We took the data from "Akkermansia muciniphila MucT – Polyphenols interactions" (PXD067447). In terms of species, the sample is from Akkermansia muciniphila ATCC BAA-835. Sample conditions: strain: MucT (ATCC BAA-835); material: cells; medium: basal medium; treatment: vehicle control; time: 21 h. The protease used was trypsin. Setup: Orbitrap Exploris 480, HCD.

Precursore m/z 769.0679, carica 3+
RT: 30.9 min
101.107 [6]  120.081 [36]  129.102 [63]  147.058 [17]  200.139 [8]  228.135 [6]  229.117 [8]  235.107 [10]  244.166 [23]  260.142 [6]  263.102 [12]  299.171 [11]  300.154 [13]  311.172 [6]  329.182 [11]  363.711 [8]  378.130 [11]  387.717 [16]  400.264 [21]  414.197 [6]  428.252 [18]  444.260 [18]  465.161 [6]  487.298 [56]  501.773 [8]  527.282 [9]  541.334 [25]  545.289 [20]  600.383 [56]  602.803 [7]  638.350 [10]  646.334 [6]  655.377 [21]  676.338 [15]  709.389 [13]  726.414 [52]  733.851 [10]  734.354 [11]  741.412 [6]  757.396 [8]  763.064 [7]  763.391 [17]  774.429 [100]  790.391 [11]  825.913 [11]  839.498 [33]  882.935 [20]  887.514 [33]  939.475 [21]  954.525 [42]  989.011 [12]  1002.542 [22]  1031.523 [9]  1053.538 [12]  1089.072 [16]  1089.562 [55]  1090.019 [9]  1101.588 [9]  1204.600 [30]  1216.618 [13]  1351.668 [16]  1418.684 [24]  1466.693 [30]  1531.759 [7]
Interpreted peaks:
a1	101.107
Imm-F	120.081
y1-H2O	129.102
b2	200.139
internal LN	228.135
internal EV	229.117
internal DF-CO	235.107
y2	244.166
internal DF	263.102
internal LNA	299.171
internal AEV	300.154
b3-H2O	311.172
b3	329.182
b7++	363.711
internal DFD	378.130
y6++	387.717
y3	400.264
internal NAID	414.197
b4	428.252
y7++	444.260
internal DFDS	465.161
y4	487.298
y8++	501.773
b5	541.334
y9++	545.289
y5	600.383
y10++	602.803
b6-NH3	638.350
b6	655.377
y11++	676.338
b7-NH3	709.389
b7	726.414
y12++	733.851
y12++ isotope	734.354
y6-NH3	757.396
prec-H2O+++	763.064
prec-NH3+++	763.391
y6	774.429
y13++	790.391
y14++	825.913
b8	839.498
y15++	882.935
y7	887.514
y16++	939.475
b9	954.525
y17++	989.011
y8	1002.542
b18++	1031.523
y18++	1053.538
b10	1101.588
y10	1204.600
b11	1216.618
y11	1351.668
b13	1418.684
y12	1466.693
b14	1531.759
Putative peptide: KAEVLNAIDFDSDLC[+71.0371]ISRPK 0.90
Calculated mass: 2304.1784 Da; Share of listed intensity explained: 90%; Source protein: Methionine--tRNA ligase (Amuc_2103, B2UPN4); Position in protein: 200-219; Precursor neutral mass: 2304.182 Da; Residues the ladder does not order: K1-A2, P19-K20